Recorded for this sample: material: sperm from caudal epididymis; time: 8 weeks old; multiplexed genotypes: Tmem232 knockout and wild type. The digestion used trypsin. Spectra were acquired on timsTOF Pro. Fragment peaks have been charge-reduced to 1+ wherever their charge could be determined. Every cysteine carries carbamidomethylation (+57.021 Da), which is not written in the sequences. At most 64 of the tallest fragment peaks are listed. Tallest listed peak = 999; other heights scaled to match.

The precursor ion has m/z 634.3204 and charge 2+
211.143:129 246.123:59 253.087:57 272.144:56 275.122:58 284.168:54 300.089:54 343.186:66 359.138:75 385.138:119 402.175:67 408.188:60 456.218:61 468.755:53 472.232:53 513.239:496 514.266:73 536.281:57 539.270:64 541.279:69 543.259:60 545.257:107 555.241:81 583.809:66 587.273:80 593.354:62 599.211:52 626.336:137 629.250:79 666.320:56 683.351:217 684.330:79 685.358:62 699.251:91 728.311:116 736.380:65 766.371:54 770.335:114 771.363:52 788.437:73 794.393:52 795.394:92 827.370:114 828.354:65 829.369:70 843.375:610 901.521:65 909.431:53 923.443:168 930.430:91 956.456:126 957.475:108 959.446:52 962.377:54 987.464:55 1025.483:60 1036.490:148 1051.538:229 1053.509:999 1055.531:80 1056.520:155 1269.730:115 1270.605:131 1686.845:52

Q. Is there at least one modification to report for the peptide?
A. No, there is none to report.

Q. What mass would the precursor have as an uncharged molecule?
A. By the relation M = (m/z − 1.00728) × 2, M is 1266.626 Da.

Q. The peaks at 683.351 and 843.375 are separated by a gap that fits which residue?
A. Measured gap 160.024 versus residue mass 160.031: a match to cysteine (C) with carbamidomethylation.

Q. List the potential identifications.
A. TLPLCAVGGDHK, 90%

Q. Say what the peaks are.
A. 284.168 is y2, 456.218 is y4, 513.239 is y5, 541.279 is PLCAV internal, 583.809 is y11^2, 666.320 is y7-17, 683.351 is y7, 843.375 is y8, 956.456 is y9, 1036.490 is y10-17, 1053.509 is y10

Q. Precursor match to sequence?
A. Calc. m/z 634.3268, error -10.1 ppm.

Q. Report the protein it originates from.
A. Nucleoporin Nup37 (Nup37, Q9CWU9), residues 307 to 318.

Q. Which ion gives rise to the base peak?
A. The identity of the m/z 1053.509 peak is y10: the last 10 residues (PLCAVGGDHK), charge 1+.